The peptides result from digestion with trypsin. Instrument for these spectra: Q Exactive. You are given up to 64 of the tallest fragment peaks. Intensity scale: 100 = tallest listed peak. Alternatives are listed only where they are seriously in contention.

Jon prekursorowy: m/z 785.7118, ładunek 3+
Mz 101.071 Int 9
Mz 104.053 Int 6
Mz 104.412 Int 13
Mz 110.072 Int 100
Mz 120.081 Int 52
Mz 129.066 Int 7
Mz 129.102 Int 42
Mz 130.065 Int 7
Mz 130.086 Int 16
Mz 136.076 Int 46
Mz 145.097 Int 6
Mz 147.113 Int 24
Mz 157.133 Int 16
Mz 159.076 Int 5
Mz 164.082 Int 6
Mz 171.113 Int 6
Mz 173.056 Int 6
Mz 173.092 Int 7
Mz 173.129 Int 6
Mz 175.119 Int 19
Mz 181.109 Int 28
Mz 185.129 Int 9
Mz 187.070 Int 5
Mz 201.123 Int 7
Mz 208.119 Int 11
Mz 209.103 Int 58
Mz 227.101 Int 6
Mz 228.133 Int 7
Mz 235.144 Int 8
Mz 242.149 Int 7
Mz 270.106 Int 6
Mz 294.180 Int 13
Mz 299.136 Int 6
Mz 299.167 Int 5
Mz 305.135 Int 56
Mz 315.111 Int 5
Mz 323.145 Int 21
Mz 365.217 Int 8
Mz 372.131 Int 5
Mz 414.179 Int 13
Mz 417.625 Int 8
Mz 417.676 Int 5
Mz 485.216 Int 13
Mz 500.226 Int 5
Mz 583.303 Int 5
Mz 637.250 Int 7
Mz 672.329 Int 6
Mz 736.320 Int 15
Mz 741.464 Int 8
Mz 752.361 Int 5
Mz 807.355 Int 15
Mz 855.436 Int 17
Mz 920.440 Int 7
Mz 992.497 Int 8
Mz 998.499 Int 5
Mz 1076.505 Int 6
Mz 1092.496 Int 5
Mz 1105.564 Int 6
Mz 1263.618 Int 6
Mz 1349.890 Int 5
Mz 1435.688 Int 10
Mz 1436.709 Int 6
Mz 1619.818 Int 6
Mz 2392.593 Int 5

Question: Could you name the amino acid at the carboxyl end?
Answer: K (lysine).

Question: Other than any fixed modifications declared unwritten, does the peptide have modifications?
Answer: Yes, list carbamidomethylation on C5.

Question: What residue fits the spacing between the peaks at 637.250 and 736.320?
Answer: The gap equals 99.070 and corresponds to valine (V), which has a residue mass of 99.068.

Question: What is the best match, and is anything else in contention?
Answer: HANPC[+57.0215]GVAIGDGTLHAYQQAFK (99%)

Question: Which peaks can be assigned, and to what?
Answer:
* 101.071 = imm. Q
* 110.072 = imm. H
* 120.081 = imm. F
* 129.102 = y1-H2O
* 130.086 = y1-NH3
* 136.076 = imm. Y
* 147.113 = y1
* 157.133 = AI-CO internal
* 159.076 = GT internal
* 171.113 = VA internal
* 173.056 = GD internal
* 181.109 = a2
* 185.129 = AI internal
* 209.103 = b2
* 228.133 = GVA internal
* 242.149 = AIG internal
* 294.180 = y2
* 305.135 = b3-H2O
* 315.111 = PC[+57.0215]G internal
* 323.145 = b3
* 365.217 = y3
* 372.131 = NPC[+57.0215] internal
* 414.179 = PC[+57.0215]GV internal
* 485.216 = PC[+57.0215]GVA internal
* 500.226 = HAYQ internal
* 637.250 = b6
* 736.320 = b7
* 807.355 = b8
* 855.436 = y7
* 920.440 = b9
* 992.497 = y8
* 1092.496 = b11
* 1435.688 = y13
* 1619.818 = y15

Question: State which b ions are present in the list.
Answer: b2, b3, b6, b7, b8, b9 and b11.

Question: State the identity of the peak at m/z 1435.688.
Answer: m/z: 1435.688 | Ion: y13 | Description: the last 13 residues (GDGTLHAYQQAFK), charge 1+

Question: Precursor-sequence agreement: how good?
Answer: Calc. m/z 785.7148, error -3.8 ppm.

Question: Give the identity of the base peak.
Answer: The signal at m/z 110.072 corresponds to imm. H, namely the immonium ion of histidine.